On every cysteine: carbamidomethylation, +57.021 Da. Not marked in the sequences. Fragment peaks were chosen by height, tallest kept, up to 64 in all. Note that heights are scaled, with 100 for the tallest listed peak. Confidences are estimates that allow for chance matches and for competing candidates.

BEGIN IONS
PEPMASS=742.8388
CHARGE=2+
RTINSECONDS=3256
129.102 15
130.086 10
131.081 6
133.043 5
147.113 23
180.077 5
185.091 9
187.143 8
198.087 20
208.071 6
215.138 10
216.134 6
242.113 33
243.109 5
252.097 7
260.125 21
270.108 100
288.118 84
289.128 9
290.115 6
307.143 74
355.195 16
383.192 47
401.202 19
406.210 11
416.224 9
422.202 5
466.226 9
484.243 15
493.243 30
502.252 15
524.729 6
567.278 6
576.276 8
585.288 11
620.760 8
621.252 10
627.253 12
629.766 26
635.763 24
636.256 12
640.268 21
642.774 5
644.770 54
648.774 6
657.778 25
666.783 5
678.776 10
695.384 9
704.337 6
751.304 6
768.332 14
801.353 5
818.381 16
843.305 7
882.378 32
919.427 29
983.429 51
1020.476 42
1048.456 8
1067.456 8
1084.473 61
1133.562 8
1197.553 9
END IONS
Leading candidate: (+27.99)-TGTLTTNQM(+15.99)SVCK
Conf.: high, 85%
Next best: anything else (very low, 15%)
Mods: formylation on the N-terminus and oxidation on M9; Chemical formula: C58H101N17O24S2; Theoretical neutral mass: 1483.6647 Da; Precursor mass error: -1.1 ppm; Cleavages seen: 9 of 12; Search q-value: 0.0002; Precursor neutral mass: 1483.663 Da
Interpreted peaks:
129.102	y1-H2O
130.086	y1-NH3
133.043	imm(C(cam))
147.113	y1
187.143	int(TL-CO)
215.138	int(TL)
243.109	int(NQ)
260.125	a3
270.108	b3-H2O
288.118	b3
290.115	y2-NH3
307.143	y2
383.192	b4-H2O
401.202	b4
406.210	y3
484.243	b5-H2O
493.243	y4
502.252	b5
576.276	y5-CH4SO
585.288	b6-H2O
704.337	y6-CH4SO
751.304	y6-NH3
768.332	y6
818.381	y7-CH4SO
882.378	y7
919.427	y8-CH4SO
983.429	y8
1020.476	y9-CH4SO
1067.456	y9-NH3
1084.473	y9
1133.562	y10-CH4SO
1197.553	y10

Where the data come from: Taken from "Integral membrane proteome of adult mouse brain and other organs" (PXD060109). Source organism: Mus musculus. Conditions of this sample: genotype: wild type; material: skeletal muscle; extract: integral membrane fraction (carbonate-extracted); time: adult. Cleaved with trypsin.